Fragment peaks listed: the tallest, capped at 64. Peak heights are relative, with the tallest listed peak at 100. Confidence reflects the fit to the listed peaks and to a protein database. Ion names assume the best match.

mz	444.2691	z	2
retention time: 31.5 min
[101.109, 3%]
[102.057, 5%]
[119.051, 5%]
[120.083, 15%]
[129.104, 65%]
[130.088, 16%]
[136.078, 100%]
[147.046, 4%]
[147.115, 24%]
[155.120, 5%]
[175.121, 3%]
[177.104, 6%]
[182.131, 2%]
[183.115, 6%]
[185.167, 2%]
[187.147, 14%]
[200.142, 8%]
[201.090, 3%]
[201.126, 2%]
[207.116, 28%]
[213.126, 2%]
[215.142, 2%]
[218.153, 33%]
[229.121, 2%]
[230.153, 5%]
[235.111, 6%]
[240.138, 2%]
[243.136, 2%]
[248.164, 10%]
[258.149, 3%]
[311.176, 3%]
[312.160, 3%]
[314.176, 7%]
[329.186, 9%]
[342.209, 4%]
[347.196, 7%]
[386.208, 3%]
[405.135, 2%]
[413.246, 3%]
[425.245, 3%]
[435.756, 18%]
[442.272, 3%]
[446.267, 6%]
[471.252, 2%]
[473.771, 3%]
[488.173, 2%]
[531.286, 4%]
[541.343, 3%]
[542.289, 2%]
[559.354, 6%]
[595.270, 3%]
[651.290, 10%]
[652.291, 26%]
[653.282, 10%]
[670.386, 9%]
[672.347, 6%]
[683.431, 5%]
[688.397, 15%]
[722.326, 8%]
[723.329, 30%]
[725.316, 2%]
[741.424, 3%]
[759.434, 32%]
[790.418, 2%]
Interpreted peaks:
y1 +K: 147.115
y2 +A: 218.153
y3 +E: 347.196
y4 +V: 446.267
y5 +L: 559.354
y6 +E: 688.397
y7 +A: 759.434
b2 +KA: 200.142
b3 +E: 329.186
b4 +L: 442.272
b5 +V: 541.343
b6 +E: 670.386
b7 +A: 741.424
y1-H2O: 129.104
y1-NH3: 130.088
y2-NH3: 201.126
b2-H2O: 182.131
b2-NH3: 183.115
b3-H2O: 311.176
b3-NH3: 312.160
b4-NH3: 425.245
b4-NH3++: 213.126
a1: 101.109
precursor-NH3++: 435.756
int(AEL): 314.176
int(ELV): 342.209
int(AELV): 413.246
int(ELVE): 471.252
imm(E): 102.057
Best hit: KAELVEAK, very high, 99%
PTMs: none
Chemical formula: C39H70N10O13
Theoretical neutral mass: 886.5124 Da
Error: +12.7 ppm
Matched intensity: 48%
Backbone bonds with an ion: 7 of 7
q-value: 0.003
Organism: Carnobacterium maltaromaticum
Stretches of unproven order: none

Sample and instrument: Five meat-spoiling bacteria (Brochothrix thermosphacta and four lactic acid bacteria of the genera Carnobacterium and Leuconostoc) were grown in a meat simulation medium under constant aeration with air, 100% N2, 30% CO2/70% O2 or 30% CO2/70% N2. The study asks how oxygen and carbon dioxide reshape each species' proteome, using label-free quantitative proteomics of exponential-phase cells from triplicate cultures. Sample details: material: bacterial cells; medium: meat simulation medium; time: exponential growth phase. Peptides were produced with trypsin as the protease. The measurements used Q Exactive HF-X as the mass spectrometer and HCD for fragmentation.